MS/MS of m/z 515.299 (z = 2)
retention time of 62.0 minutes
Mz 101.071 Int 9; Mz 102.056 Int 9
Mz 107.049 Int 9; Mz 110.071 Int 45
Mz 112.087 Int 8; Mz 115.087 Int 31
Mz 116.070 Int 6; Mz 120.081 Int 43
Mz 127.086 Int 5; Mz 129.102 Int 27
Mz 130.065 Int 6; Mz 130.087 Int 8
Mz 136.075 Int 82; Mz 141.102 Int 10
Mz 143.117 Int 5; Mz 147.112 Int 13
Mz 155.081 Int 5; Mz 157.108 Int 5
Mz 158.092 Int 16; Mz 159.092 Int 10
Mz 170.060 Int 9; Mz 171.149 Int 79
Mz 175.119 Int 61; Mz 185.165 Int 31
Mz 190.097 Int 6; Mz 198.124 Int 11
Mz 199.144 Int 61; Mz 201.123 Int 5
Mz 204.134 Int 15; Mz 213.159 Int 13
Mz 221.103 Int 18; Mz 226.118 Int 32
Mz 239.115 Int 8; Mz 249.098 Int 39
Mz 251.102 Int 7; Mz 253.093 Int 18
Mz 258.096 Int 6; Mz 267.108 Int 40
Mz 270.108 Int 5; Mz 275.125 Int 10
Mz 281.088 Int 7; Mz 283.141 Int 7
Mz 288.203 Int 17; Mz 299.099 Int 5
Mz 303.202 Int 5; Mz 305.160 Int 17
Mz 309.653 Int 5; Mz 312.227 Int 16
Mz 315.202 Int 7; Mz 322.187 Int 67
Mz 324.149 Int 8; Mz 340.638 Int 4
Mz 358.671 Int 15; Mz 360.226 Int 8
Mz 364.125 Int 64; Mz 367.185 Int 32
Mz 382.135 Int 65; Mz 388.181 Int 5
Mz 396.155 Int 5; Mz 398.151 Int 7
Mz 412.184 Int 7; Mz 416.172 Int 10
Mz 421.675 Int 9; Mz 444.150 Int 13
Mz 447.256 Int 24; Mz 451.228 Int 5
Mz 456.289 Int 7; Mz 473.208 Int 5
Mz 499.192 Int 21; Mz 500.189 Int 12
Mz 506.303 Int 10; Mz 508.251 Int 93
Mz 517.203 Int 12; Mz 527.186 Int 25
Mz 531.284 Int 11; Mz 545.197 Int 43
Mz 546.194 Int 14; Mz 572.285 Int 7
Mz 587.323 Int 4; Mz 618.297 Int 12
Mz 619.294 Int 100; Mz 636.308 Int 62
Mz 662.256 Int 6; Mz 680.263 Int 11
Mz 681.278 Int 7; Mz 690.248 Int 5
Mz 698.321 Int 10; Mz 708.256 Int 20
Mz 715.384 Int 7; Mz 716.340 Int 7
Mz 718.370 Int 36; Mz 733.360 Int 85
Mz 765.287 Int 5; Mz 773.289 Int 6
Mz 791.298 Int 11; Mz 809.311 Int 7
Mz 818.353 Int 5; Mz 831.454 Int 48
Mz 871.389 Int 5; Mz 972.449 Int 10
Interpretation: VVLVGDSGVGK [almost certain, 99%]
Monoisotopic mass: 1028.5866 Da; Cleavages seen: 7 of 10; Precursor neutral mass: 1028.583 Da; Order not shown by the fragments: V4-D6
Fragment assignments:
a2: 171.149
b2: 199.144
y9: 831.454
y8: 718.370
y1-H2O: 129.102
y5: 447.256
b3: 312.227
y2: 204.134
y1: 147.112
y1-NH3: 130.087
y4: 360.226
y3: 303.202
Likely co-fragmented peptide: EHDYYTPQGEFR (3+), giving y1 175.119, b2 267.108, y2 322.187, b3 382.135, y3 451.228, y4 508.251, b4 545.197, y5 636.308, b5 708.256, y6 733.360, b6 809.311

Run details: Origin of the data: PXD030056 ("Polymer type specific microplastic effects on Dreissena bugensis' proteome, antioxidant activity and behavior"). Sampled organism(s): Dreissena rostriformis bugensis. Conditions of this sample: material: digestive gland. Digestion was done with trypsin. Instrument = Q Exactive HF-X.